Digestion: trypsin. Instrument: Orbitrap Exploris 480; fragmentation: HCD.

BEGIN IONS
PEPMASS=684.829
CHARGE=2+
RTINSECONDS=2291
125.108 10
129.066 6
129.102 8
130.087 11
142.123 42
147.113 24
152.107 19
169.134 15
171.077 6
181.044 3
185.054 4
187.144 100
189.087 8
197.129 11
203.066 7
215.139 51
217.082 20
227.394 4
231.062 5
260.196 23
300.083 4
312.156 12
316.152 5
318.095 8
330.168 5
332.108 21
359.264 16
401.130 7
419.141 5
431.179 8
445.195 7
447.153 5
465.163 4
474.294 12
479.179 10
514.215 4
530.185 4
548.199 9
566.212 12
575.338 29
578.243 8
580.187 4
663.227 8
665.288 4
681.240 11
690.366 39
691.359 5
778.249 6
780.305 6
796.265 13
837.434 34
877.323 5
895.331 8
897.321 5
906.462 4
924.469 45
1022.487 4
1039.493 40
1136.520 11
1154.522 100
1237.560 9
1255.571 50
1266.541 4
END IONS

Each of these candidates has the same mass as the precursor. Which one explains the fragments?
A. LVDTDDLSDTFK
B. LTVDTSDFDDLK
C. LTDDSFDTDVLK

Result: C, LTDDSFDTDVLK. Series b and y, matched ions: 2 for A, 5 for B and 14 for C.

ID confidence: 0.99
Peak identities: 129.102 [y1-H2O+], 130.087 [y1-NH3+], 147.113 [y1+], 185.054 [internal-DS-H2O], 187.144 [a2+], 189.087 [internal-TD-CO], 197.129 [b2-H2O+], 203.066 [internal-DS], 215.139 [b2+], 217.082 [internal-TD], 231.062 [internal-DD], 260.196 [y2+], 300.083 [internal-DDS-H2O], 312.156 [b3-H2O+], 316.152 [internal-TDV], 318.095 [internal-DDS], 330.168 [b3+], 332.108 [internal-TDD], 359.264 [y3+], 419.141 [internal-TDDS], 431.179 [internal-DTDV], 445.195 [b4+], 465.163 [internal-DDSF], 474.294 [y4+], 479.179 [internal-FDTD], 514.215 [b5-H2O+], 575.338 [y5+], 690.366 [y6+], 837.434 [y7+], 906.462 [y8-H2O+], 924.469 [y8+], 1039.493 [y9+], 1136.520 [y10-H2O+], 1154.522 [y10+], 1237.560 [y11-H2O+], 1255.571 [y11+]